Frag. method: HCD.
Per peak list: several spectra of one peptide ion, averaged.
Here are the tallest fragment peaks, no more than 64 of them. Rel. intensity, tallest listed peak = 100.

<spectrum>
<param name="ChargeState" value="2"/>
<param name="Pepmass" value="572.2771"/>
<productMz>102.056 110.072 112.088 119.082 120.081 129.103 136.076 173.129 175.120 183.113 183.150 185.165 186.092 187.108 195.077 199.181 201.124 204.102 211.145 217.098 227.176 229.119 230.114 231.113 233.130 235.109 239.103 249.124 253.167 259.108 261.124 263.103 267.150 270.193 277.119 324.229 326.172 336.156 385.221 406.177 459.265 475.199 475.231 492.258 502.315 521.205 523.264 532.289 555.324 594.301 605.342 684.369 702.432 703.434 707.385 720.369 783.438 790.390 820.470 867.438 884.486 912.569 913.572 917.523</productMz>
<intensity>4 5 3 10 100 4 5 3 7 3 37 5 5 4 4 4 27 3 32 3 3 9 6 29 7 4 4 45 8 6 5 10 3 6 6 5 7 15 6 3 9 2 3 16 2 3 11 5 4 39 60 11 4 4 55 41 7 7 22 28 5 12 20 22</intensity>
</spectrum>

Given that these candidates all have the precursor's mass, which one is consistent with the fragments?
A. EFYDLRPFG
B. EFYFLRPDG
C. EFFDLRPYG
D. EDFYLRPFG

Option: C; peptide: EFFDLRPYG.

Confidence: 99%
Fragment assignments: a1 at 102.056; immonium R-NH3 at 112.088; immonium F at 120.081; immonium Y at 136.076; int(DL-CO) at 201.124; int(DL) at 229.119; int(PY-CO) at 233.130; int(FD-CO) at 235.109; y2 at 239.103; a2 at 249.124; b2-H2O at 259.108; int(PY) at 261.124; int(FD) at 263.103; int(LR) at 270.193; b2 at 277.119; y3 at 336.156; int(DLR) at 385.221; b3-H2O at 406.177; y4-NH3 at 475.231; y4 at 492.258; b4-H2O at 521.205; int(FFDL) at 523.264; int(FDLR) at 532.289; y5 at 605.342; y6 at 720.369; b6-H2O at 790.390; y7 at 867.438